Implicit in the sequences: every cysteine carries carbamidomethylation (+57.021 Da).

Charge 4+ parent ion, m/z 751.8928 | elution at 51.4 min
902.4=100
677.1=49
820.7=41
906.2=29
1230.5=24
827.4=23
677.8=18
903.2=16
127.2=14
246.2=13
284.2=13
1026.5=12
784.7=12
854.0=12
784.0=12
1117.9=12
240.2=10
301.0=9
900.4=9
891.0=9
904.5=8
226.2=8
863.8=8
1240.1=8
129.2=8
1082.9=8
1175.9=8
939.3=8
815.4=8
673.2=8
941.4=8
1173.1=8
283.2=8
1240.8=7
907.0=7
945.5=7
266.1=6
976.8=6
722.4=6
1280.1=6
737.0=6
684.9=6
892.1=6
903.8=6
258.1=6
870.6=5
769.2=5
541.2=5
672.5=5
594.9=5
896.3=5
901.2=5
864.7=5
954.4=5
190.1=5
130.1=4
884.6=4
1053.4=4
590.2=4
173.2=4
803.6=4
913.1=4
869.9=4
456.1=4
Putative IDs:
1) (+43.01)-EKPQEGEIVAVGPGARDEQGRVNALDVK 70%
2) none of these 30%
Neutral mass: 3003.542 Da
Fragment matches: 129.2 = y1-H2O, 173.2 = b1, 246.2 = y2, 283.2 = b2-H2O, 284.2 = b2-NH3, 301.0 = b2, 672.5 = y12²⁺, 784.0 = y23³⁺, 820.7 = b23³⁺, 827.4 = y24³⁺, 854.0 = y16-H2O²⁺, 902.4 = y26³⁺, 954.4 = b8, 976.8 = y19²⁺, 1026.5 = y20²⁺, 1053.4 = b9, 1082.9 = y21²⁺, 1175.9 = y23²⁺, 1230.5 = b23²⁺, 1240.1 = y24²⁺

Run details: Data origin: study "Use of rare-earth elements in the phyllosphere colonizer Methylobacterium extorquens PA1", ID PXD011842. The sample material stems from Methylorubrum extorquens PA1. The sample: strain: PA1; material: bacterial cells. Protein cleavage by trypsin. Fragmentation by HCD; spectra measured on Orbitrap Fusion. Expect fragment mass errors of up to 0.5 m/z.